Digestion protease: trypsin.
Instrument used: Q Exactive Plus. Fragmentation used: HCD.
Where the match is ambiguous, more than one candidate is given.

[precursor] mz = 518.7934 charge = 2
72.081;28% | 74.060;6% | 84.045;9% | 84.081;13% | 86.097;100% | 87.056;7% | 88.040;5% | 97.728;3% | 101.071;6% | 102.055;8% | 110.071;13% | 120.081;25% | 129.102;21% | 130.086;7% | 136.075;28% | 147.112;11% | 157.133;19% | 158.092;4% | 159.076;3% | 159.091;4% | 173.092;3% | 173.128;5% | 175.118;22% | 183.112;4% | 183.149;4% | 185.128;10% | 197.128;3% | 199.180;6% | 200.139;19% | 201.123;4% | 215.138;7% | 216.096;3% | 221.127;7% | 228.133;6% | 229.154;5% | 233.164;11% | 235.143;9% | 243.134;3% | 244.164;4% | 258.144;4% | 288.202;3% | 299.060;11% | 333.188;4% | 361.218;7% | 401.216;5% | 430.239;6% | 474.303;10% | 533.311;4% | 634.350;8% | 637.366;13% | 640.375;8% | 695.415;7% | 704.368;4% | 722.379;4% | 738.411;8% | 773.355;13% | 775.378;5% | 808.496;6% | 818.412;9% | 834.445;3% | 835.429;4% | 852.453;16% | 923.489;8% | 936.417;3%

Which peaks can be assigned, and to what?
y1 +R = 175.118; y3 +SV = 361.218; y4 +I = 474.303; y5 +Y = 637.366; y6 +T = 738.411; y7 +N = 852.453; y8 +A = 923.489; b2 +LA = 185.128; y1-NH3 = 158.092; y7-H2O = 834.445; y7-NH3 = 835.429; a2 = 157.133; int(IS-CO) = 173.128; int(IS-H2O) = 183.112; int(IS) = 201.123; int(NT) = 216.096; V immonium = 72.081; T immonium = 74.060; L/I immonium = 86.097; N immonium = 87.056; Y immonium = 136.075

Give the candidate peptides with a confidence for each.
LANTYISVR
Confidence: high, 99%

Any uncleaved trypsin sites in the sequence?
No site was missed.

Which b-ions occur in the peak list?
b2.

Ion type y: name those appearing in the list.
y1, y3, y4, y5, y6, y7 and y8.

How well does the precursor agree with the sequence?
The m/z calculates to 518.7929, so the error is +0.9 ppm.